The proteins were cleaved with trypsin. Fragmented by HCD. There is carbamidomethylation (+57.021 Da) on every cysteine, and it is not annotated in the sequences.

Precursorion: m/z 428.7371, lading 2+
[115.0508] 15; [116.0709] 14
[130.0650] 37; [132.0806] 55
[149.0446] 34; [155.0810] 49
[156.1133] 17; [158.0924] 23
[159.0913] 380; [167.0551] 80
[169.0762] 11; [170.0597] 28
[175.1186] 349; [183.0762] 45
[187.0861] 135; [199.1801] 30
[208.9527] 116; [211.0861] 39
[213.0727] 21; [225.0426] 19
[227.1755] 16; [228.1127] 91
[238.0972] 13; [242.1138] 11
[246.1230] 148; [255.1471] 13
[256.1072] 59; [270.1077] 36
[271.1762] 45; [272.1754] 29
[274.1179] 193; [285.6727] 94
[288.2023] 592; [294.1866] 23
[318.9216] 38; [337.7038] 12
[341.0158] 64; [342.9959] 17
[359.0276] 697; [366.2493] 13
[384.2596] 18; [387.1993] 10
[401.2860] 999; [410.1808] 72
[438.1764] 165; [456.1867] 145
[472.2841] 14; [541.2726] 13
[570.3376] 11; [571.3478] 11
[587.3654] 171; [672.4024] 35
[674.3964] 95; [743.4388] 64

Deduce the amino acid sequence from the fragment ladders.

The precursor's neutral mass is 855.460 Da, given m/z 428.7371 and charge 2+.

Here is the y series, read from the C-terminus and starting from water plus a proton (19.018):
y1 175.1186: +156.1008 = R
y2 288.2023: +113.0837 = L/I
y3 401.2860: +113.0837 = L/I
y4 587.3654: +186.0794 = W
y5 674.3964: +87.0310 = S
Interval from the last y ion to the full peptide (MH+): 182.07 = a gap that this step does not resolve

Starting from a proton (1.007), the b series reads from the N-terminus:
b(n) 183.0762: +182.0689 = a gap that this step does not resolve
b(n) 270.1077: +87.0315 = S
b(n) 456.1867: +186.0790 = W
Remainder from the last b ion to MH+ minus water: 382.27 = a gap that this step does not resolve

The steps fix [gap 182.0689]SWLLR, where a mass stands for residues that they leave open. Read L as L or I.

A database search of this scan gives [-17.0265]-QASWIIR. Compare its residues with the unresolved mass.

182.0689 Da is [-17.0265]-QA, whose residues add up to 182.069.
The peptide's calculated mass is 855.460 Da.

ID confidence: secure
Peaks accounted for: 175.1186 y(1) | 288.2023 y(2) | 401.2860 y(3) | 587.3654 y(4) | 294.1866 y(4)++ | 674.3964 y(5) | 337.7038 y(5)++ | 183.0762 b(2) | 270.1077 b(3) | 456.1867 b(4) | 158.0924 y(1)-NH3 | 271.1762 y(2)-NH3 | 384.2596 y(3)-NH3 | 570.3376 y(4)-NH3 | 285.6727 y(4)-NH3++ | 438.1764 b(4)-H2O | 155.0810 a(2) | 242.1138 a(3) | 199.1801 internal II-CO | 227.1755 internal II | 246.1230 internal SW-CO | 256.1072 internal SW-H2O | 274.1179 internal SW | 387.1993 internal SWI | 159.0913 W immonium